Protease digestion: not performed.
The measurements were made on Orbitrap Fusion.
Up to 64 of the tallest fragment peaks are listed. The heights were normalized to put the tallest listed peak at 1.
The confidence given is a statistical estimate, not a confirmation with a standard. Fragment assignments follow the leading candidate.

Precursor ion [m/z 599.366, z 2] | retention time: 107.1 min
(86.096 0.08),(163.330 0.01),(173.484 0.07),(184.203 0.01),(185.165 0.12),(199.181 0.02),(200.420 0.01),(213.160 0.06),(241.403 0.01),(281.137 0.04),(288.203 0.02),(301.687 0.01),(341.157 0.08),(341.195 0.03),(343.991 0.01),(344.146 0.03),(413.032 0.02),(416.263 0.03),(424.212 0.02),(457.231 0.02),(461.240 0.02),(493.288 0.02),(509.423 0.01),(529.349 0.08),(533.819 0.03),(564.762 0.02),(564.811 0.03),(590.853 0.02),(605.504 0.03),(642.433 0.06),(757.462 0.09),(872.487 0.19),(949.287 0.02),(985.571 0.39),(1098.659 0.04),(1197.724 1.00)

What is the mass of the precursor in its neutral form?
That works out to 1196.717 Da: (m/z − 1.00728) × 2.

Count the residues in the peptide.
10 residues long.

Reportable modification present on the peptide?
No.

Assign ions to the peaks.
y2 +RL	288.203
y3 +Q	416.263
y4 +L	529.349
y5 +I	642.433
y6 +D	757.462
y7 +D	872.487
y8 +L	985.571
y8²⁺	493.288
y9 +L	1098.659
b2 +VL	213.160
b9²⁺	533.819
a2	185.165
prec-NH3²⁺	590.853
prec	1197.724
internal LDD	344.146
internal LLDD	457.231
imm(L/I)	86.096

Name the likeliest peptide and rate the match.
VLLDDILQRL
Estimated probability: 99%

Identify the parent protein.
Coiled-coil domain-containing protein 126 (CCDC126, Q96EE4), residues 88 to 97.